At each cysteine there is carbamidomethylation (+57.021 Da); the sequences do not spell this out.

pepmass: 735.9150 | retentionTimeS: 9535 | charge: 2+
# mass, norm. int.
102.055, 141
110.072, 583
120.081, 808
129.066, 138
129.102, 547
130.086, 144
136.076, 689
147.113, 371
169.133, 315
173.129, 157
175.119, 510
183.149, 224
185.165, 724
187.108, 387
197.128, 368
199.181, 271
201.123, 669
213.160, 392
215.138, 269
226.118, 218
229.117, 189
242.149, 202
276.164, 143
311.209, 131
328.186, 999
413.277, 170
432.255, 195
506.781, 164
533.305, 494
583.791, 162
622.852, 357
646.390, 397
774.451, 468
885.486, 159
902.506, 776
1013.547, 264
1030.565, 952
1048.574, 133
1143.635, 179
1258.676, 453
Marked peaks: 175.119 [y1+], 432.255 [y4+], 533.305 [y5+], 646.390 [y6+], 774.451 [y7+], 902.506 [y8+], 1030.565 [y9+], 1258.676 [y11+], 213.160 [b2+], 328.186 [b3+], 885.486 [y8-NH3+], 1013.547 [y9-NH3+], 506.781 [y9-H2O++], 185.165 [a2+], 173.129 [SL-CO internal], 197.128 [LT-H2O internal], 201.123 [SL internal], 215.138 [LT internal], 229.117 [DI internal], 242.149 [IQ internal]
Proposed peptides: {"LVDIQQQLTGSLR": 0.99}
Mods: none | Theoretical neutral mass: 1469.8202 Da | Precursor error: -3.2 ppm | Explained intensity: 59% | Source protein: Cytospin-B isoform X1 (specc1, A0AC58JMF8) | Protein positions: 449-461 | Protein's organism: Danio rerio | Measured neutral mass: 1469.815 Da | Residues whose order the peaks leave open: L1-V2, G10-L12

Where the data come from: The sample comes from Danio rerio. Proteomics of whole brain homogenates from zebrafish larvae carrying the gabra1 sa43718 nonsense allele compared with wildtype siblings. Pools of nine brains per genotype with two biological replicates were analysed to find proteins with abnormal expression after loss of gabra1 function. Proteins were digested with trypsin. The mass spectrometer was Q Exactive.